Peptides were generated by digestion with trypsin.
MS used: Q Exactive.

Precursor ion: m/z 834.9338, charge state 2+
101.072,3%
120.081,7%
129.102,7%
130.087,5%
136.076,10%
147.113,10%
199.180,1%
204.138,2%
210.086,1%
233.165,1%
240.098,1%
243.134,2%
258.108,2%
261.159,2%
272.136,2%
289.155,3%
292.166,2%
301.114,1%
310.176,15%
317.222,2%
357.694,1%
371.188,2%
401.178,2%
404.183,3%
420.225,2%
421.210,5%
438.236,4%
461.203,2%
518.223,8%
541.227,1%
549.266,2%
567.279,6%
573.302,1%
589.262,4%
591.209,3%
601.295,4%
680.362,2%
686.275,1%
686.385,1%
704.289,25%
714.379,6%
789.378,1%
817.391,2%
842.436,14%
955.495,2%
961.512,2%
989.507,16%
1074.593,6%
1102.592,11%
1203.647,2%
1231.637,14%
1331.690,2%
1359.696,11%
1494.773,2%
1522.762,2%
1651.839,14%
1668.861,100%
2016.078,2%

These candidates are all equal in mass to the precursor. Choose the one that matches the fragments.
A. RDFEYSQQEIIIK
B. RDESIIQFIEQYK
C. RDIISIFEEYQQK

B (RDESIIQFIEQYK). Matched b and y ions by option: 3 for A, 17 for B and 3 for C.

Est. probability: 0.99
Ion assignments: 101.072 [Q immonium]; 120.081 [F immonium]; 129.102 [y(1)-H2O]; 130.087 [y(1)-NH3]; 136.076 [Y immonium]; 147.113 [y(1)]; 233.165 [int(FI-CO)]; 240.098 [int(EQ-H2O)]; 243.134 [int(IE)]; 258.108 [int(EQ)]; 261.159 [int(FI)]; 272.136 [b(2)]; 292.166 [y(2)-H2O]; 310.176 [y(2)]; 357.694 [b(6)²⁺]; 401.178 [b(3)]; 420.225 [y(3)-H2O]; 421.210 [y(3)-NH3]; 438.236 [y(3)]; 549.266 [y(4)-H2O]; 567.279 [y(4)]; 573.302 [a(5)]; 601.295 [b(5)]; 680.362 [y(5)]; 686.385 [a(6)]; 714.379 [b(6)]; 842.436 [b(7)]; 955.495 [y(7)]; 961.512 [a(8)]; 989.507 [b(8)]; 1074.593 [a(9)]; 1102.592 [b(9)]; 1203.647 [a(10)]; 1231.637 [b(10)]; 1331.690 [a(11)]; 1359.696 [b(11)]; 1522.762 [b(12)]; 1668.861 [p]